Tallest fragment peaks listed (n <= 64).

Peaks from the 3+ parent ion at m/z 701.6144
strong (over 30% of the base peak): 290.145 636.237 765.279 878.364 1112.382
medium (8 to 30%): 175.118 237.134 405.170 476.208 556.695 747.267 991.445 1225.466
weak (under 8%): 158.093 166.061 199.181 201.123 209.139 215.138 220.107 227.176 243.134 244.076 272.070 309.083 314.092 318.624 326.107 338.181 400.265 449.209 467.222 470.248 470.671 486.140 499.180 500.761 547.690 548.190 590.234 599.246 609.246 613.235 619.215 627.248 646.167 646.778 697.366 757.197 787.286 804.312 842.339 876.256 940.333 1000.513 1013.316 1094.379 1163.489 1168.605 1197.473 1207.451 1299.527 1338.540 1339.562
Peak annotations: 158.093 is y1-NH3; 175.118 is y1; 199.181 is internal LL-CO; 209.139 is a2; 215.138 is internal LE-CO; 227.176 is internal LL; 237.134 is b2; 243.134 is internal LE; 290.145 is y2; 314.092 is internal C(+57.02)H(+15.99); 318.624 is y5^2+; 326.107 is internal H(+15.99)GD; 338.181 is b3; 405.170 is y3; 449.209 is b4-H2O; 467.222 is b4; 470.671 is b7^2+; 476.208 is y4; 486.140 is internal C(+57.02)H(+15.99)GD; 499.180 is b8^2+; 547.690 is b9-H2O^2+; 548.190 is b9-H2O^2+ iso1; 556.695 is b9^2+; 609.246 is b5-H2O; 613.235 is b10^2+; 619.215 is y5-NH3; 627.248 is b5; 636.237 is y5; 747.267 is y6-H2O; 765.279 is y6; 787.286 is b6; 878.364 is y7; 940.333 is b7; 991.445 is y8; 1094.379 is b9-H2O; 1112.382 is b9; 1163.489 is y10; 1197.473 is a10; 1207.451 is b10-H2O; 1225.466 is b10; 1299.527 is y11-NH3; 1338.540 is b11
Best candidate: VHTEC(+57.02)C(+57.02)H(+15.99)GDLLEC(+57.02)ADDR
Posterior probability: 0.90
Alternatives: none close
Mods: carbamidomethylation on C5, carbamidomethylation on C6, oxidation on H7 and carbamidomethylation on C13; Monoisotopic mass: 2101.8252 Da; Share of listed intensity explained: 87%; Backbone bonds with an ion: 15 of 16; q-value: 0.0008; Species: Homo sapiens; Precursor neutral mass: 2101.821 Da; Order not fixed by the main ion series: V1-H2

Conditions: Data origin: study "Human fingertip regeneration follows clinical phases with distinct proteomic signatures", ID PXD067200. The sample comes from Homo sapiens. Wound fluid proteins separated by gel; gel regions excised, reduced, alkylated, in-gel trypsin digested; retention time peptide standards spiked; nano-LC with trap column, 90 min gradient; Q Exactive HF data-dependent acquisition, label-free. The sample: material: wound fluid; clinical group: fingertip amputation wound; treatment: silicone finger cap. The proteins underwent trypsin digestion. Instrument used: Q Exactive HF.